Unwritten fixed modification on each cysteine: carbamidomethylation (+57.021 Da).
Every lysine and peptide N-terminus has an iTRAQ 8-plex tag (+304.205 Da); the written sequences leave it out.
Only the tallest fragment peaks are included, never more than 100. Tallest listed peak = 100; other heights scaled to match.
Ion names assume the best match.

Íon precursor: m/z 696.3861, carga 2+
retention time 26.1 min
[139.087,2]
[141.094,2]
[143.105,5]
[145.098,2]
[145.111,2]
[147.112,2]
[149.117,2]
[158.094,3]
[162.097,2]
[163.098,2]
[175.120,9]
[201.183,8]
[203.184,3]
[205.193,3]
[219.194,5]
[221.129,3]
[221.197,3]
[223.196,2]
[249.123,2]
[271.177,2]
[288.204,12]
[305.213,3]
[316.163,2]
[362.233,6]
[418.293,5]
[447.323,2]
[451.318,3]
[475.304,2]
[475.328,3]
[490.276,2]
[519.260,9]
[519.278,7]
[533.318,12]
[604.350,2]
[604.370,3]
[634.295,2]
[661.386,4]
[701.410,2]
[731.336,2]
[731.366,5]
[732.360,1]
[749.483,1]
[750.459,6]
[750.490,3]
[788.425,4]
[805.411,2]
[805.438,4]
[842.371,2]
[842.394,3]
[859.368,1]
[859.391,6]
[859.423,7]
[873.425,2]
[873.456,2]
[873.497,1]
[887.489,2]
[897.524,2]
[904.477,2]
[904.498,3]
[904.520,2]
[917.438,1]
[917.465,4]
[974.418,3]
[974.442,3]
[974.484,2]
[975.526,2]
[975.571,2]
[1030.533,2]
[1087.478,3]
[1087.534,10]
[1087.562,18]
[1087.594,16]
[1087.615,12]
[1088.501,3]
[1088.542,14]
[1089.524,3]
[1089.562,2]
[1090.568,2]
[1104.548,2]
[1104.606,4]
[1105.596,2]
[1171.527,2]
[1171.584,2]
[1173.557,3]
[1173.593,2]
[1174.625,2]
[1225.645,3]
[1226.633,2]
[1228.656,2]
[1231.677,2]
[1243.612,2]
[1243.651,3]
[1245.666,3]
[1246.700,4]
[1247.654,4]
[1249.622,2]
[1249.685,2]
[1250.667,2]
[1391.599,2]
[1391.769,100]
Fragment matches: 175.12 y1; 288.20 y2; 788.43 y7; 917.47 y8; 1030.53 y9; 362.23 b1; 604.37 b3; 805.44 b5; 904.50 b6; 975.53 b7; 158.09 y1-NH3; 271.18 y2-NH3; 887.49 b6-NH3; 1087.56 b8-NH3; 447.32 a2; 1391.77 precursor; 305.21 tag ion
Proposed peptides:
1) GLESNVAELR 90%
Mass error: -10.5 ppm | Bonds covered: 8 of 9 | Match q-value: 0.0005 | Source protein: Lamin B2 (LMNB2, A0ABI7YKX7) | Protein positions: 184-193 | Protein's organism: Felis catus | Precursor neutral mass: 1390.758 Da | Stretches of unproven order: S4-N5

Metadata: Sample species: Felis catus. Sample details: time: 7 days post-infection. For digestion, trypsin was used. Data were collected on TripleTOF 5600.